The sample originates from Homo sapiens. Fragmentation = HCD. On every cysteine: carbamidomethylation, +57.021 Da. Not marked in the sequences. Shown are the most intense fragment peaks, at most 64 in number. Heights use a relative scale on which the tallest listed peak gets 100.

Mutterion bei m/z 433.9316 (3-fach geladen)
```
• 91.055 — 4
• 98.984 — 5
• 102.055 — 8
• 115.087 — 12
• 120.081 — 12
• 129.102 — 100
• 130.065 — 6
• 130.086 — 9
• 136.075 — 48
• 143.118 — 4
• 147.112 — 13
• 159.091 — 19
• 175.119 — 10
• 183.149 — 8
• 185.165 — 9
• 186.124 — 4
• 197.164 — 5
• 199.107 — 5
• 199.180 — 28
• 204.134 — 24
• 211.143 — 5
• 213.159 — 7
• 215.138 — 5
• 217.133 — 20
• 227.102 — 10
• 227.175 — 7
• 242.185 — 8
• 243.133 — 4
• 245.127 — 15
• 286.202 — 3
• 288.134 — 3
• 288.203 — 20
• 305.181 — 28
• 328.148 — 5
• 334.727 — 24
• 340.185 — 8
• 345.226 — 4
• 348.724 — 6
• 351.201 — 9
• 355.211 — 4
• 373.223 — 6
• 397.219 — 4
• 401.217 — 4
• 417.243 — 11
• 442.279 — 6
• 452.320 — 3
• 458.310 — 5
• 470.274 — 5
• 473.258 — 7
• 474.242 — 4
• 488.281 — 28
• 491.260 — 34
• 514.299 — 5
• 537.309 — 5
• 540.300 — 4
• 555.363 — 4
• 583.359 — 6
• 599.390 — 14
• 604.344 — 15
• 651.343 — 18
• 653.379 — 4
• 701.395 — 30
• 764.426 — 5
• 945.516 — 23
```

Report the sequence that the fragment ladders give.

The precursor m/z of 433.9316 at charge 3+ translates to a neutral mass of 1298.773 Da.

The y-ion series, read from the C-terminus, with a start of 19.018 (water plus a proton):
y1 147.112: +128.094 = K
y2 204.134: +57.022 = G
y3 305.181: +101.047 = T
y4 491.260: +186.079 = W
y5 604.344: +113.084 = L/I
y6 701.395: +97.051 = P
y8 945.516: +244.121 = a gap that could be F + P, or L/I + M
Beyond the last y ion, up to the whole peptide (MH+): 354.26 = an unread stretch

b fragments, read from the N-terminus, starting with one proton (1.007):
b2 227.175: +226.168 = possibly L/I + L/I
b4 452.320: +225.145 = a gap that could be K + P
b5 599.390: +147.070 = F

Joining the ladders at b 227.175 and y 945.516: 128.10 = K
Joining the ladders at b 452.320 and y 945.516: 97.05 = P

These singly charged ions give only part of the sequence: [226.168]KPFPLWTGK. Any L could be I.

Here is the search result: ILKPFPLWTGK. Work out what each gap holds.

IL weighs 226.168, for the gap of 226.168.
Calculated mass 1298.775 Da; observed 1298.773 Da.

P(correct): 99%
Marked peaks:
F immonium: 120.081
y1-H2O+: 129.102
y1-NH3+: 130.086
y1+: 147.112
W immonium: 159.091
y2-H2O+: 186.124
a2+: 199.180
y2+: 204.134
b2+: 227.175
y3+: 305.181
b6++: 348.724
y6++: 351.201
int KPF: 373.223
int PLW: 397.219
int LWT: 401.217
b4+: 452.320
int KPFP: 470.274
y8++: 473.258
y4+: 491.260
y9++: 537.309
b5+: 599.390
y5+: 604.344
y6+: 701.395
y8+: 945.516